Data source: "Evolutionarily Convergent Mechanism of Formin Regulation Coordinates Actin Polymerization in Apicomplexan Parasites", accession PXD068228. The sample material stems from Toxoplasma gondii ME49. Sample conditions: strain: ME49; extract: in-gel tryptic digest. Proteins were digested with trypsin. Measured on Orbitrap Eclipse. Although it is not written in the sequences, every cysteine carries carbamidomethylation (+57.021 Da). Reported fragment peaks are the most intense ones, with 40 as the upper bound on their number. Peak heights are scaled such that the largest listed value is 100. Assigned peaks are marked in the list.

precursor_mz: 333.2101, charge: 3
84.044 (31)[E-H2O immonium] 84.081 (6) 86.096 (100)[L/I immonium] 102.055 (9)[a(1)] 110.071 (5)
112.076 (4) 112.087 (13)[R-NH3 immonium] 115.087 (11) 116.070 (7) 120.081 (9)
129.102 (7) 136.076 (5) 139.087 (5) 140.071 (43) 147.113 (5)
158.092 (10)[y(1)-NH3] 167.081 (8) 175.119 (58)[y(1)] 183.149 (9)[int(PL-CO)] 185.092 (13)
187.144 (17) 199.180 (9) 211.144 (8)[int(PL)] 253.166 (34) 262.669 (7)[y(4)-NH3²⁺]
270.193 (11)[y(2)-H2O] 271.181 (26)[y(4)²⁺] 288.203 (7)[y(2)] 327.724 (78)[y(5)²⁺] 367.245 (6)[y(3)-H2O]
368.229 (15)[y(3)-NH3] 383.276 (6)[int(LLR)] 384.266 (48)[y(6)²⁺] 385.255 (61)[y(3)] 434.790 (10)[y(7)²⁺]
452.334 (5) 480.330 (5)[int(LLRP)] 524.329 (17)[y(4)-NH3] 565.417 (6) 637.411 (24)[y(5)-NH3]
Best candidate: ETLLRPLR [99%]
Modified residues: none
Chemical formula: C44H80N14O12
Theoretical neutral mass: 996.6080 Da
Cleavages seen: 7 of 7
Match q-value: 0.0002
Neutral mass: 996.608 Da
Order not fixed by the main ion series: none